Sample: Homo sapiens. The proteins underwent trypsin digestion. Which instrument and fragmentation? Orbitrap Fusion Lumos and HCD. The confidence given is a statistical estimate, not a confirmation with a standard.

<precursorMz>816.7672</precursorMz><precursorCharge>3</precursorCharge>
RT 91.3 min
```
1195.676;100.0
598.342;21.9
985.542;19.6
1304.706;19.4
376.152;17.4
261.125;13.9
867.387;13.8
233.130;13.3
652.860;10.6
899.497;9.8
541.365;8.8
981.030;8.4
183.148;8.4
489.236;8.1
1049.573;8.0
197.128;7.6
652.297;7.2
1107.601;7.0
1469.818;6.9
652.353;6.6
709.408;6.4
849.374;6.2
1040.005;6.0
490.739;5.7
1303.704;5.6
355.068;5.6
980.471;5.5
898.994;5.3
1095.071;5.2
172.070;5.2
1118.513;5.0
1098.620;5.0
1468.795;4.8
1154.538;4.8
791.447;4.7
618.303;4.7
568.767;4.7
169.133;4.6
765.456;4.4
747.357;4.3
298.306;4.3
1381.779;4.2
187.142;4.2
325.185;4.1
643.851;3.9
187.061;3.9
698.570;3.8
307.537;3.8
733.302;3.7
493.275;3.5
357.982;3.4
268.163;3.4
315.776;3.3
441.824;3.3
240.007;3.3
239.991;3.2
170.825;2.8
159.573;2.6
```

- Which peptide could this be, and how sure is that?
  - M[Oxidation]LDLYSQISSVPIGYSHPALLK (near certain)

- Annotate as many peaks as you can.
  1195.676: y11, 598.342: y11 2+, 985.542: y9, 376.152: b3, 261.125: b2, 867.387: b7, 233.130: a2, 899.497: y17 2+ M+1, 541.365: y5, 489.236: b4, 197.128: b2-CH4SO, 652.297: b5, 849.374: b7-H2O, 980.471: b8, 898.994: y17 2+, 1098.620: y10, 1468.795: y14, 1154.538: b10, 791.447: y15 2+, 765.456: y7, 1381.779: y13, 187.142: y3 2+, 493.275: y9 2+, 268.163: internal PIG

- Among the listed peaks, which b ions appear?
  b2, b3, b4, b5, b7, b8 and b10.

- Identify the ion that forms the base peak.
  At m/z 1195.676 the ion is y11, which denotes the last 11 residues (PIGYSHPALLK), charge 1+.

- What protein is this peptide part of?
  4-aminobutyrate aminotransferase, mitochondrial (ABAT, P80404), residues 93 to 114.

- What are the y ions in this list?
  y3, y5, y7, y9, y10, y11, y13, y14, y15 and y17.